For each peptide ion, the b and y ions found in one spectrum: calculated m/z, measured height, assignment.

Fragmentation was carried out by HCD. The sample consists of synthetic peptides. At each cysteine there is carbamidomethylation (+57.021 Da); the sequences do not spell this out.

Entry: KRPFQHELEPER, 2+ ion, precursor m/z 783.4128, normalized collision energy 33
175.119 71 y1
285.203 39 b2
401.214 92 y3
518.788 6 b8 2+
583.309 7 b9 2+
641.315 43 y10 2+
643.341 28 y5
657.383 7 b5
719.365 22 y11 2+
772.384 7 y6
794.442 6 b6
909.442 16 y7
923.485 16 b7
1036.569 7 b8
1165.611 87 b9
1184.569 5 y9
1281.622 100 y10
1391.707 36 b11

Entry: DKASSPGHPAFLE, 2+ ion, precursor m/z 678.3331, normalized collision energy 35
148.060 21 y1
244.129 70 b2
261.145 27 y2
315.166 70 b3
357.184 4 y6 2+
390.685 32 b8 2+
402.198 24 b4
408.213 16 y3
439.212 16 b9 2+
474.730 52 b10 2+
479.250 2 y4
489.230 11 b5
548.265 30 b11 2+
576.303 100 y5
604.807 5 b12 2+
620.820 5 y12 2+
643.305 9 b7
713.362 12 y6
770.383 6 y7
780.363 51 b8
867.436 69 y8
877.416 4 b9
948.453 15 b10
954.468 20 y9
1041.500 35 y10
1095.522 12 b11
1112.537 48 y11

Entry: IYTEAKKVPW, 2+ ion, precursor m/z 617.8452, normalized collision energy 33
205.097 9 y1
277.155 21 b2
302.150 100 y2
364.726 2 y6 2+
378.202 4 b3
401.218 4 y3
429.248 2 y7 2+
479.771 23 y8 2+
507.245 2 b4
515.800 1 b9 2+
529.313 7 y4
561.303 21 y9 2+
578.282 4 b5
657.408 55 y5
706.377 2 b6
728.445 7 y6
834.472 11 b7
857.488 5 y7
933.540 23 b8
958.536 11 y8
1121.599 2 y9

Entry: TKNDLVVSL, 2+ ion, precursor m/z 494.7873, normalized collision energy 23
132.102 33 y1
219.134 100 y2
230.150 4 b2
318.202 17 y3
336.190 3 b6 2+
385.724 6 b7 2+
417.271 4 y4
459.220 2 b4
572.304 10 b5
671.372 56 b6
770.441 89 b7
857.473 29 b8

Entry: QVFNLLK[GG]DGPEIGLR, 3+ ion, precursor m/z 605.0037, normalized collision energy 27
175.119 9 y1
228.134 27 b2
342.706 35 y6 2+
345.224 52 y3
371.216 17 y7 2+
375.203 20 b3
458.309 29 y4
489.246 6 b4
549.799 69 y9 2+
587.351 20 y5
602.330 11 b5
606.341 69 y10 2+
662.883 26 y11 2+
684.404 59 y6
715.414 10 b6
719.904 21 y12 2+
741.425 81 y7
763.404 6 b13 2+
793.438 66 y13 2+
842.973 7 y14 2+
856.452 100 y8
1098.590 23 y9
1211.674 7 y10

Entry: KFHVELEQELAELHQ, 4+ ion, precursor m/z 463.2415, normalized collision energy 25
147.076 3 y1
284.135 7 y2
299.153 5 y5 2+
337.847 2 b8 3+
355.695 4 y6 2+
377.716 4 b6 2+
380.861 4 b9 3+
397.219 11 y3
413.230 1 b3
442.237 10 b7 2+
506.267 38 b8 2+
512.298 2 b4
526.262 20 y4
570.788 100 b9 2+
597.299 61 y5
627.330 10 b10 2+
641.341 2 b5
662.848 2 b11 2+
710.383 8 y6
754.425 2 b6
883.467 3 b7
1011.526 2 b8

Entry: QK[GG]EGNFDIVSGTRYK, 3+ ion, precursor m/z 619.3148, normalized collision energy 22
147.113 3 y1
312.677 3 y5 2+
356.193 15 y6 2+
371.204 6 b2
405.727 21 y7 2+
462.269 23 y8 2+
467.207 19 b7 2+
500.246 4 b3
519.783 6 y9 2+
523.749 18 b8 2+
567.325 3 y4
573.283 7 b9 2+
593.317 5 y10 2+
616.799 4 b10 2+
624.346 32 y5
650.338 3 y11 2+
678.849 22 y12 2+
711.378 100 y6
743.370 57 y13 2+
810.447 52 y7
855.416 4 b14 2+
864.439 7 y14 2+
923.531 7 y8
933.406 25 b7
1046.490 13 b8

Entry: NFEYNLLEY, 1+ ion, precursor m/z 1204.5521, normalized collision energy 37
182.081 4 y1
262.119 100 b2
391.161 92 b3
554.225 12 b4
668.267 4 b5
781.352 7 b6

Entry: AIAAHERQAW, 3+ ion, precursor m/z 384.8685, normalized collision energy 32
185.128 23 b2
205.097 34 y1
276.134 20 y2
413.701 100 y6 2+
449.220 23 y7 2+
484.738 24 y8 2+
541.281 7 y9 2+
560.294 32 y4
689.337 78 y5
826.395 35 y6
897.433 19 y7
968.470 9 y8

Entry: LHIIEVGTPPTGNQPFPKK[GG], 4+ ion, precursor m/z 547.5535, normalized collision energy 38
131.081 4 y1 2+
251.150 82 b2
261.156 32 y1
364.234 63 b3
365.716 5 y5 2+
389.251 16 y2
477.318 16 b4
486.303 100 y3
606.361 40 b5
614.328 10 y10 2+
633.372 10 y4
662.854 14 y11 2+
705.429 18 b6
730.425 33 y5
762.451 15 b7
863.499 6 b8
1029.548 6 y8
1130.595 4 y9
1227.648 3 y10